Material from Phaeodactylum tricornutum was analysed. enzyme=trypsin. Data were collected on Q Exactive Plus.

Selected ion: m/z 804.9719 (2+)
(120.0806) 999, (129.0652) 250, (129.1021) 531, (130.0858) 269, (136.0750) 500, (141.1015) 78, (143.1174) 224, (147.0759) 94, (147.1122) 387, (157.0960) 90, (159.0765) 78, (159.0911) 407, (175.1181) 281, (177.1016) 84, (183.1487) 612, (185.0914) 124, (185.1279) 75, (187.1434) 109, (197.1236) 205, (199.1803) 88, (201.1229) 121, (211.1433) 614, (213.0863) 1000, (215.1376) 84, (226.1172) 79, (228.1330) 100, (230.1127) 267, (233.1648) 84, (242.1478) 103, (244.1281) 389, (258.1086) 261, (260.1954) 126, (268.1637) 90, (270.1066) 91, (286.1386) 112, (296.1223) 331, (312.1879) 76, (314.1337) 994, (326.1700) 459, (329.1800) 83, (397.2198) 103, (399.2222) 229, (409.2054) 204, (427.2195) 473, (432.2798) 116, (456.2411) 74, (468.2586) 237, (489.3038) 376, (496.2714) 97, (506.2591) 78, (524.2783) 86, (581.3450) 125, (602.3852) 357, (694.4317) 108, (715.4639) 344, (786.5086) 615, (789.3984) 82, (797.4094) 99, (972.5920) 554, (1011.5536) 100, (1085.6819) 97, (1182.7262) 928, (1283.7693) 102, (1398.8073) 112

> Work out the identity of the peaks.
213.0863 internal PD, 314.1337 internal PDT, 1182.7262 y11, 786.5086 y8, 211.1433 b2, 183.1487 a2, 972.5920 y9, 129.1021 y1-H2O, 427.2195 b4, 326.1700 b3, 159.0911 Imm-W, 147.1122 y1, 489.3038 y5, 602.3852 y6, 715.4639 y7, 296.1223 internal PDT-H2O, 130.0858 y1-NH3, 230.1127 internal GTA, 468.2586 internal PLWA, 399.2222 a4, 409.2054 b4-H2O, 260.1954 y2, 581.3450 internal PLWAL, 185.0914 internal PD-CO, 432.2798 y4, 1398.8073 y13, 694.4317 internal PLWALL, 397.2198 internal PLW, 1283.7693 y12, 1085.6819 y10, 524.2783 b5, 159.0765 internal GT, 506.2591 b5-H2O, 185.1279 internal AL

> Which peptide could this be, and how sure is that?
LPDTPLWALLGTALK 0.99